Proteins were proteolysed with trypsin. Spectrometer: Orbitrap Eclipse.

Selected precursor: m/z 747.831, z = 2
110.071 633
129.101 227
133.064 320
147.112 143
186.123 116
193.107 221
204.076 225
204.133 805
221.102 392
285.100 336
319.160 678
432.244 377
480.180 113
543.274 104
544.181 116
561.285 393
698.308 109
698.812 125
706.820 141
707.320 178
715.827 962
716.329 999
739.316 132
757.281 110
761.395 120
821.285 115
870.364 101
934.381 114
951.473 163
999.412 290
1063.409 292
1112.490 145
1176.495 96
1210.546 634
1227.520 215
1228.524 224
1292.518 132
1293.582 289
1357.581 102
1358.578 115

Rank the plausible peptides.
HM(ox)GSDW(kyn)SIEIDGK - 0.90

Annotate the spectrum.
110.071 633 H immonium
129.101 227 y1-H2O
133.064 320 none
147.112 143 y1
186.123 116 y2-H2O
193.107 221 none
204.076 225 none
204.133 805 y2
221.102 392 b2-CH4SO
285.100 336 b2
319.160 678 y3
432.244 377 y4
480.180 113 b5-CH4SO
543.274 104 y5-H2O
544.181 116 b5
561.285 393 y5
698.308 109 none
698.812 125 none
706.820 141 none
707.320 178 none
715.827 962 parent-CH4SO^2+
716.329 999 parent-CH4SO^2+ 13C
739.316 132 parent-NH3^2+
757.281 110 b7-CH4SO
761.395 120 y7
821.285 115 b7
870.364 101 b8-CH4SO
934.381 114 none
951.473 163 y8
999.412 290 b9-CH4SO
1063.409 292 b9
1112.490 145 b10-CH4SO
1176.495 96 b10
1210.546 634 y11
1227.520 215 b11-CH4SO
1228.524 224 b11-CH4SO 13C
1292.518 132 none
1293.582 289 y12-CH4SO
1357.581 102 y12
1358.578 115 y12 13C

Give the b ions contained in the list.
b2, b5, b7, b9 and b10.

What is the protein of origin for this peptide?
Chaperone protein DnaK (dnaK, P9WMJ9), residues 72 to 84.